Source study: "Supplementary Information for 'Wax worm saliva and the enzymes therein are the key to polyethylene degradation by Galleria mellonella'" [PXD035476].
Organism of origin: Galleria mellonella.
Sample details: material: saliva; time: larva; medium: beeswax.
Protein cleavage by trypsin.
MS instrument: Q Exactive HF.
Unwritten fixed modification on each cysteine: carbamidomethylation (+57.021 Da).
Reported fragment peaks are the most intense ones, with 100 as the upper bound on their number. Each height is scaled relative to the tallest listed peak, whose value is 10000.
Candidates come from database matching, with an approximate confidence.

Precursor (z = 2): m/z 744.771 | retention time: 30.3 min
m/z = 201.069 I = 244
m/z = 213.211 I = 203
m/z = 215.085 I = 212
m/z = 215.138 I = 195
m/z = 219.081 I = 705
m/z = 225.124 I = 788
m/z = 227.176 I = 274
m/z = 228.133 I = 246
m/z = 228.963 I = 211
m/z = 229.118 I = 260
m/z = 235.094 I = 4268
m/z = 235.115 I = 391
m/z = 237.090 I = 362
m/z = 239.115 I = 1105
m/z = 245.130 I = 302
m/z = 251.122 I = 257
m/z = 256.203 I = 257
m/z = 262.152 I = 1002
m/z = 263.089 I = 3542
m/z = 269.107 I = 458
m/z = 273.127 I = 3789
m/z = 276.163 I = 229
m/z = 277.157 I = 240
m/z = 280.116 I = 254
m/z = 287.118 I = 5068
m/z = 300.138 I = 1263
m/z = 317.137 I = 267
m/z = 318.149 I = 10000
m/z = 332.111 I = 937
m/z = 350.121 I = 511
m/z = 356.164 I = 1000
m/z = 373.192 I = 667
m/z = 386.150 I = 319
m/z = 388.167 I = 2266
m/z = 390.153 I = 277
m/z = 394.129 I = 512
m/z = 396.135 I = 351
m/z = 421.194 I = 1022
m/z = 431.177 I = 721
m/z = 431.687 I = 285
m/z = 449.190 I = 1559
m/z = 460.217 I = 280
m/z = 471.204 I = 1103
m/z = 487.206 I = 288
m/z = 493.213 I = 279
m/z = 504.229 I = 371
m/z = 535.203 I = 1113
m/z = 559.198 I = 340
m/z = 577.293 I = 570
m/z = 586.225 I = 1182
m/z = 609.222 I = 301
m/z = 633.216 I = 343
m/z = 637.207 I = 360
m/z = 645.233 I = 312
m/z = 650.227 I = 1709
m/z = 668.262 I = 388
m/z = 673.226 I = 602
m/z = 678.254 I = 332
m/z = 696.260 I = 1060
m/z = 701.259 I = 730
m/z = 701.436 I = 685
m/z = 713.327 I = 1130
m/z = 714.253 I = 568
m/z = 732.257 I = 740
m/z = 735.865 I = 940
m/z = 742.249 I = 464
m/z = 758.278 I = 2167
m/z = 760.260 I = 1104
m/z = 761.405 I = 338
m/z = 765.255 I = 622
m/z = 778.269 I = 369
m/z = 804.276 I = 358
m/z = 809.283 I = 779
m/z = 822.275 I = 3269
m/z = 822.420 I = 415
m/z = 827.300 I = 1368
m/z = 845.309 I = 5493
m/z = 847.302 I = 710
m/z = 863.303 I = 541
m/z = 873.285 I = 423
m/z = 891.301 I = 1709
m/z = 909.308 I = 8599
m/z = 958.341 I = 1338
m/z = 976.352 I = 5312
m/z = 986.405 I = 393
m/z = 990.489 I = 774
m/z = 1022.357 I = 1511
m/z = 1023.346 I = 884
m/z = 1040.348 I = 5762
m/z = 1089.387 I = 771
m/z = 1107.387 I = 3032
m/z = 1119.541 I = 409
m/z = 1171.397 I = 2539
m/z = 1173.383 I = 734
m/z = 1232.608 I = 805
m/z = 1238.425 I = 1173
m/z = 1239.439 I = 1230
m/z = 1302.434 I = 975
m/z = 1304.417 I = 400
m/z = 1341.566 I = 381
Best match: SVMMMSGDDM(+15.99)THM (very high, 99%)
Formula: C56H93N15O22S5
Calculated monoisotopic mass: 1487.5223 Da
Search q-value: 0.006
Order taken from the database: H12-M13
Peaks accounted for:
ion	m/z
int(MS-H2O)	201.069
int(MS)	219.081
int(MM-CO)	235.094
int(TH)	239.115
int(MM)	263.089
y(2)-H2O	269.107
y(2)	287.118
b(3)-H2O	300.138
b(3)	318.149
int(MMS-H2O)	332.111
int(MMS)	350.121
int(M(+15.99)TH)	386.150
y(3)	388.167
int(MMM)	394.129
a(4)	421.194
b(4)-H2O	431.177
b(4)	449.190
y(4)-CH4SO	471.204
y(4)	535.203
y(5)	650.227
y(12) 2+	701.259
y(7)-CH4SO	758.278
y(6)	765.255
y(7)-H2O	804.276
y(7)	822.275
y(8)-CH4SO	845.309
y(8)-H2O	891.301
y(8)	909.308
y(9)-CH4SO	976.352
y(9)-H2O	1022.357
y(9)	1040.348
y(10)-CH4SO	1107.387
y(10)	1171.397
y(11)	1302.434